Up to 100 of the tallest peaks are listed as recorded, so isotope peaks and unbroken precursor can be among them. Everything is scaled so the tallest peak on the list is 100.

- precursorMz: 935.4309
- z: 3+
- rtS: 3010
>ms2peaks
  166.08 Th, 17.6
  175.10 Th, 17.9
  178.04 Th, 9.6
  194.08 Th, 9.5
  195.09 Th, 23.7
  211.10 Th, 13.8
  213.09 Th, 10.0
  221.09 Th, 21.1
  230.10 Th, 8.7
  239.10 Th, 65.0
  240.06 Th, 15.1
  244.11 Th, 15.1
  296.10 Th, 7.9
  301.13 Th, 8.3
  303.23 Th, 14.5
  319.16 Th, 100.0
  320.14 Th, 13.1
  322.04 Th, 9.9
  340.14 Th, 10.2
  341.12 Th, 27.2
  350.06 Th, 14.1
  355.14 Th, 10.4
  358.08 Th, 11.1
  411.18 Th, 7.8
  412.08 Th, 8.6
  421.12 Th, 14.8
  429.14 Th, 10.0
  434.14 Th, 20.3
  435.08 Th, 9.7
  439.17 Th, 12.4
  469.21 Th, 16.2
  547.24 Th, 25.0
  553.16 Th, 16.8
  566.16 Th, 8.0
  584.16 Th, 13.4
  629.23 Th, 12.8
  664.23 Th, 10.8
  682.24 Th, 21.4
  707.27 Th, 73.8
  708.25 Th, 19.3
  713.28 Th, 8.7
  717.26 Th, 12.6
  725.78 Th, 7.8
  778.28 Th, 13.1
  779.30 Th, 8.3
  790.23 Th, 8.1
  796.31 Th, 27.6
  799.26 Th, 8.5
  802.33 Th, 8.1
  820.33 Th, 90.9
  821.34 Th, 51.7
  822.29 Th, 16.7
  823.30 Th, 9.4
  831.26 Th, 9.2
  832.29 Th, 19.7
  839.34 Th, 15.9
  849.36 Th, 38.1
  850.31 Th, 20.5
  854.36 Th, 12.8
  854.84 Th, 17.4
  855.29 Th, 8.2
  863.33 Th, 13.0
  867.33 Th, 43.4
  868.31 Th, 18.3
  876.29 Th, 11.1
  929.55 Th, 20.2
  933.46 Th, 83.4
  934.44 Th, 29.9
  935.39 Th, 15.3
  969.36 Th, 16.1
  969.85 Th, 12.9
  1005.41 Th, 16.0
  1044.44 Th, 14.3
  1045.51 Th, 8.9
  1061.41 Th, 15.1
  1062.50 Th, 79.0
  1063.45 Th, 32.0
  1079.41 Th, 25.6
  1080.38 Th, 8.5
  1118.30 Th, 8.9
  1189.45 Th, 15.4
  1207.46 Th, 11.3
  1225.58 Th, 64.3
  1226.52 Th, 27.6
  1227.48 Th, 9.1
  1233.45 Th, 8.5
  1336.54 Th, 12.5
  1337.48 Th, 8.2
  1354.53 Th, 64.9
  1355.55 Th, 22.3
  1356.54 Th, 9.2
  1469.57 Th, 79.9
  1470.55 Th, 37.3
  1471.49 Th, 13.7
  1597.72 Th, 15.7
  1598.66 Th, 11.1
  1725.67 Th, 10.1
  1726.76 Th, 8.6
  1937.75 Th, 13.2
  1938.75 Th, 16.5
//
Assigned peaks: 175.10 is y1 +R, 319.16 is y3 +GS, 434.14 is y4 +D, 547.24 is y5 +L, 707.27 is y6 +C[Carbamidomethyl], 820.33 is y7 +L, 1062.50 is y9 +EL, 1225.58 is y10 +Y, 1354.53 is y11 +E, 1469.57 is y12 +D, 1597.72 is y13 +K, 799.26 is y13²⁺, 1937.75 is y16 +PDQ, 969.36 is y16²⁺, 1005.41 is y17²⁺ +A, 239.10 is b2 +HT, 340.14 is b3 +T, 439.17 is b4 +V, 553.16 is b5 +N, 682.24 is b6 +E, 796.31 is b7 +N, 867.33 is b8 +A, 1079.41 is b10 +PD, 1207.46 is b11 +Q, 725.78 is b13²⁺ +KD, 244.11 is y2-H2O, 301.13 is y3-H2O, 802.33 is y7-H2O, 1044.44 is y9-H2O, 1336.54 is y11-H2O, 221.09 is b2-H2O, 322.04 is b3-H2O, 421.12 is b4-H2O, 664.23 is b6-H2O, 778.28 is b7-H2O, 849.36 is b8-H2O, 1061.41 is b10-H2O, 1189.45 is b11-H2O, 211.10 is a2, 839.34 is a8, 1725.67 is y14 or b15-NH3, 929.55 is p-H2O³⁺, 708.25 is y6+i, 821.34 is y7+i, 868.31 is b8+i, 1063.45 is y9+i, 1080.38 is b10+i, 1226.52 is y10+i, 1337.48 is y11-H2O+i, 1355.55 is y11+i, 1470.55 is y12+i, 1598.66 is y13+i, 1938.75 is y16+i
Hits:
1. HTTVNENAPDQKDEYELLC[Carbamidomethyl]LDGSR	99%
Modified residues: carbamidomethylation on C19
Precursor error: -0.4 ppm
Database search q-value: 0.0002
Neutral mass: 2803.271 Da
Stretches of unproven order: H1-T2, P9-D10, E16-L17, G22-S23

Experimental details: Digestion of the proteins employed trypsin. Spectra were acquired by HCD fragmentation. MS2 resolution: low (0.5 m/z tolerance).